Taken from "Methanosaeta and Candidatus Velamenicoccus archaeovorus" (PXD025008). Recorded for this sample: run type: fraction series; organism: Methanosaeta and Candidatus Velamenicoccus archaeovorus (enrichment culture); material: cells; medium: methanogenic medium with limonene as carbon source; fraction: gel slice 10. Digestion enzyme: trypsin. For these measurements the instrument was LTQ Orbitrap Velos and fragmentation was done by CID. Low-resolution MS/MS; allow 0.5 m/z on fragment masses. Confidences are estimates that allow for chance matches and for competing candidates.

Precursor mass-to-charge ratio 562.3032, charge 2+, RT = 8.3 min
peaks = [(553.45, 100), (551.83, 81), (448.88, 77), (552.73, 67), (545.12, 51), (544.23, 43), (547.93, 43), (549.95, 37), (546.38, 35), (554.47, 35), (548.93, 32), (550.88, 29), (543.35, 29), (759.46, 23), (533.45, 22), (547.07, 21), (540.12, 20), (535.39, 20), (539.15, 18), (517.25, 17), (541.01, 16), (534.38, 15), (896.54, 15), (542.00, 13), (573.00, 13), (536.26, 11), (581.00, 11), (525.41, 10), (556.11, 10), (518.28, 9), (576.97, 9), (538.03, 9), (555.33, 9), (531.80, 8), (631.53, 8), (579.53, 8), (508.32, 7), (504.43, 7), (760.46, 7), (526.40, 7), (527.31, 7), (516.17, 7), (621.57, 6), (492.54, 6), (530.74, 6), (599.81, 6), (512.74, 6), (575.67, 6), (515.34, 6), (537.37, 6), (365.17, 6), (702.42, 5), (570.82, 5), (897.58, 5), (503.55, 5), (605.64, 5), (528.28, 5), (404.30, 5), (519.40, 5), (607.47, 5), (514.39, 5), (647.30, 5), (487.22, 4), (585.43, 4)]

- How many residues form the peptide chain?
  The peptide has 12 residues.

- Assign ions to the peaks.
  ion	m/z
y9	759.46
y10 +H	896.54
y10++	448.88
b3 +VQH	365.17
y6-NH3	543.35
parent-H2O++	553.45
y10 isotope	897.58

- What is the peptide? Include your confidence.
  1. VQHGAAGVGATR (secure, 98%)

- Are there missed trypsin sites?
  No, none.